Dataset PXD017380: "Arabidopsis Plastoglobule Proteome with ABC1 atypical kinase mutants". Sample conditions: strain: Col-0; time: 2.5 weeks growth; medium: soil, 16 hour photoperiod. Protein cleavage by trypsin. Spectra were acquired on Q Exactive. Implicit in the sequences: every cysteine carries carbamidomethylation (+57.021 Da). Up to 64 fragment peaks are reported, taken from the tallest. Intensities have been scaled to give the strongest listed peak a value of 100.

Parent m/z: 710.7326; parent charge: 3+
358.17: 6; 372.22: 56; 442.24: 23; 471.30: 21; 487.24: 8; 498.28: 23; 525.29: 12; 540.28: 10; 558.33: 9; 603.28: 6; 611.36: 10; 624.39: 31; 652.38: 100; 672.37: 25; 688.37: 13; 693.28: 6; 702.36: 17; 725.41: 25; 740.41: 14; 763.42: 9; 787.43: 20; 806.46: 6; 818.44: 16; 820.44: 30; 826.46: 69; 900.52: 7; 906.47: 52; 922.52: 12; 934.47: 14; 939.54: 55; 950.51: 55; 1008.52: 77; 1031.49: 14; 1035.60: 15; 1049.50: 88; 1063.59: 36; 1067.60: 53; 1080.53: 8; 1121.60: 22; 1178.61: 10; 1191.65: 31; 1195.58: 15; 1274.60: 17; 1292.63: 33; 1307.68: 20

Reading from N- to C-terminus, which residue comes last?
Arginine, written R.

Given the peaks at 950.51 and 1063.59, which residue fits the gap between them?
The residue mass of leucine or isoleucine (L/I) is 113.08, which matches the gap of 113.08.

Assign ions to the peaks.
498.28 y(4)+; 611.36 y(5)+ +I; 725.41 y(6)+ +N; 826.46 y(7)+ +T; 939.54 y(8)+ +L; 1067.60 y(9)+ +Q; 442.24 b(4)+; 652.38 b(6)+ +PI; 806.46 b(8)+ +PG; 950.51 b(10)+ +SG; 1063.59 b(11)+ +L; 1191.65 b(12)+ +Q; 922.52 y(8)-NH3+; 525.29 y(9)-H2O++; 787.43 y(15)-H2O++; 624.39 a(6)+; 1035.60 a(11)+; 540.28 internal PGSGLQ

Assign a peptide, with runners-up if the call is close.
DRAVPIPGSGLQLTNISHVR
Confidence: confident

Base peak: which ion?
Identity of m/z 652.38: b(6)+ - the first 6 residues (DRAVPI), charge 1+.

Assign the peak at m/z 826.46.
The annotation at m/z 826.46 is y(7)+, which stands for the last 7 residues (TNISHVR), charge 1+.